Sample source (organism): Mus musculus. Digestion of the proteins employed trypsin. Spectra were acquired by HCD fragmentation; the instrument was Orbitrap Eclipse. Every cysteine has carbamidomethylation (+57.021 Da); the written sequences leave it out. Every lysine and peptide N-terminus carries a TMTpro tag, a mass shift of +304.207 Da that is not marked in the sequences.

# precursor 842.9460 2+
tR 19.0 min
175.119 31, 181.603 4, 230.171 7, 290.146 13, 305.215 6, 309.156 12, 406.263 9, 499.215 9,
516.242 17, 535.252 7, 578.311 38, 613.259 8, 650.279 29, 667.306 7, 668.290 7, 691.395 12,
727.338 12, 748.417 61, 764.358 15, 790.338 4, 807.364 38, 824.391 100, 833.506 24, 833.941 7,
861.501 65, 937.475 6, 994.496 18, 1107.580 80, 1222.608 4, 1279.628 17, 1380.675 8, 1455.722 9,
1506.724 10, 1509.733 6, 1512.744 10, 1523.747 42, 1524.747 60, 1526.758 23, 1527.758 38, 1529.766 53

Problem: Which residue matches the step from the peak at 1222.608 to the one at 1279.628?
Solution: Gap of 57.020 observed, consistent with residue mass 57.021 for glycine (G).

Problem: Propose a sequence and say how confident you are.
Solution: TGDLGIPPNPEDR
Confidence in the match: almost certain, 99%

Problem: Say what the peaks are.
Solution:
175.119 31 y1, 181.603 4 unassigned, 230.171 7 unassigned, 290.146 13 y2, 305.215 6 cleaved tag, 309.156 12 int. PPN, 406.263 9 b1, 499.215 9 y4-NH3,
516.242 17 y4, 535.252 7 int. PPNPE, 578.311 38 b3, 613.259 8 y5-NH3, 650.279 29 int. PPNPED, 667.306 7 unassigned, 668.290 7 unassigned, 691.395 12 b4,
727.338 12 y6, 748.417 61 b5, 764.358 15 unassigned, 790.338 4 unassigned, 807.364 38 y7-NH3, 824.391 100 y7, 833.506 24 a6, 833.941 7 parent-H2O++,
861.501 65 b6, 937.475 6 y8, 994.496 18 y9, 1107.580 80 y10, 1222.608 4 y11, 1279.628 17 y12, 1380.675 8 unassigned, 1455.722 9 unassigned,
1506.724 10 unassigned, 1509.733 6 unassigned, 1512.744 10 unassigned, 1523.747 42 unassigned, 1524.747 60 unassigned, 1526.758 23 unassigned, 1527.758 38 unassigned, 1529.766 53 unassigned